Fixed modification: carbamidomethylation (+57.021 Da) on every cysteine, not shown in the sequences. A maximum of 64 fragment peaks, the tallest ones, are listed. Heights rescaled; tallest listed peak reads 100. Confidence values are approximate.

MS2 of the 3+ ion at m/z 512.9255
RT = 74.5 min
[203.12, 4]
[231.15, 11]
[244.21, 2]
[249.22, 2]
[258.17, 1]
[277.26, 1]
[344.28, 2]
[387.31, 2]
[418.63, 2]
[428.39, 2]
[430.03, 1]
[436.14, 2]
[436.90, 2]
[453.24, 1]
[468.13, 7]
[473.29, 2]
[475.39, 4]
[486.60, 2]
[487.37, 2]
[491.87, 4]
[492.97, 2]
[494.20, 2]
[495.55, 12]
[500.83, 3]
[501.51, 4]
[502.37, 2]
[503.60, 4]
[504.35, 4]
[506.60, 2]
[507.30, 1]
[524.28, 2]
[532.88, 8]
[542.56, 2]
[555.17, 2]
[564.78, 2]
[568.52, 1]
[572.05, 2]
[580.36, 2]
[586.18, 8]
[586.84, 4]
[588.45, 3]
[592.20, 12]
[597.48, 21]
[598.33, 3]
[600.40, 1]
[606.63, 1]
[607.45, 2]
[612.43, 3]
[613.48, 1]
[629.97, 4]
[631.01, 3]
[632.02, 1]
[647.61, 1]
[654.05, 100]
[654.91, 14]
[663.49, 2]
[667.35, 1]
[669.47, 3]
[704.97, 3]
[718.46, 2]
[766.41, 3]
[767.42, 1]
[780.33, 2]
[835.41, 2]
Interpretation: TELEDIQAIHPDR, 99%
Modifications: none
Elemental formula: C65H105N19O24
Calculated mass: 1535.7580 Da
Error: -2.2 ppm
Fragment matches: 203.12 (a_2); 231.15 (b_2); 344.28 (b_3); 475.39 (y_8^2); 532.88 (y_9^2); 597.48 (y_10^2); 654.05 (y_11^2)

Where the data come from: Species: Magallana gigas. Conditions of this sample: material: gill mitochondria; extract: phosphoprotein-enriched mitochondrial proteins. enzyme=trypsin. Fragmented by CID. Fragment tolerance: 0.5 m/z.